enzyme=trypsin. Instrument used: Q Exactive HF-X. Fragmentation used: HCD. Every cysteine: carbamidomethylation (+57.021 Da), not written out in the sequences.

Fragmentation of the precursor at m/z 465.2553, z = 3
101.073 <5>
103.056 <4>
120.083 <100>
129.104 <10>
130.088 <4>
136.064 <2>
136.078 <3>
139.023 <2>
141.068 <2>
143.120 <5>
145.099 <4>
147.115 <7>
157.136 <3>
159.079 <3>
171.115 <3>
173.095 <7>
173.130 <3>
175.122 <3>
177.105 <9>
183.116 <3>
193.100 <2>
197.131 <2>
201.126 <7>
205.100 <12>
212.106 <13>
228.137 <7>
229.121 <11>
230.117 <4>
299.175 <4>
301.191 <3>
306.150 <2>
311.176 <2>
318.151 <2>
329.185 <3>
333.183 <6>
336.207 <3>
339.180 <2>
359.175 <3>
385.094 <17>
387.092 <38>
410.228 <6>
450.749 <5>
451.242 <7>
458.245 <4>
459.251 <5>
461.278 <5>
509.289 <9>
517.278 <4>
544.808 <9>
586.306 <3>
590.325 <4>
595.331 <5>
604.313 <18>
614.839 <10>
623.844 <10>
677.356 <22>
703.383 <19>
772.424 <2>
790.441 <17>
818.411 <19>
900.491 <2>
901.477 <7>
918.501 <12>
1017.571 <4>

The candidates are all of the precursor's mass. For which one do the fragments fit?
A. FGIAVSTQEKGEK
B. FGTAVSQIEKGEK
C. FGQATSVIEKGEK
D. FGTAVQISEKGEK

FGTAVQISEKGEK, listed as D.

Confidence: confident
Fragment assignments: 120.083 -> immonium F, 677.356 -> y6, 604.313 -> b6, 790.441 -> y7, 212.106 -> GTA-H2O internal, 205.100 -> b2, 918.501 -> y8, 623.844 -> y12++, 614.839 -> y12-H2O++, 129.104 -> y1-H2O, 509.289 -> y9++, 177.105 -> a2, 544.808 -> y10++, 451.242 -> y8-NH3++, 201.126 -> IS internal, 901.477 -> y8-NH3, 147.115 -> y1, 173.095 -> TA internal, 228.137 -> VQ internal, 333.183 -> y3, 461.278 -> y4, 143.120 -> AV-CO internal, 595.331 -> y11++, 450.749 -> y8-H2O++, 101.073 -> immonium Q, 459.251 -> precursor-H2O+++, 590.325 -> y5, 230.117 -> GTA internal, 145.099 -> TA-CO internal, 299.175 -> AVQ internal, 130.088 -> y1-NH3, 458.245 -> b5-H2O, 1017.571 -> y9, 183.116 -> IS-H2O internal, 586.306 -> b6-H2O, 329.185 -> QIS internal, 359.175 -> b4-H2O, 159.079 -> GT internal, 173.130 -> IS-CO internal, 171.115 -> AV internal, 141.068 -> GT-H2O internal, 311.176 -> QIS-H2O internal, 900.491 -> y8-H2O, 306.150 -> b3, 339.180 -> y6++, 772.424 -> y7-H2O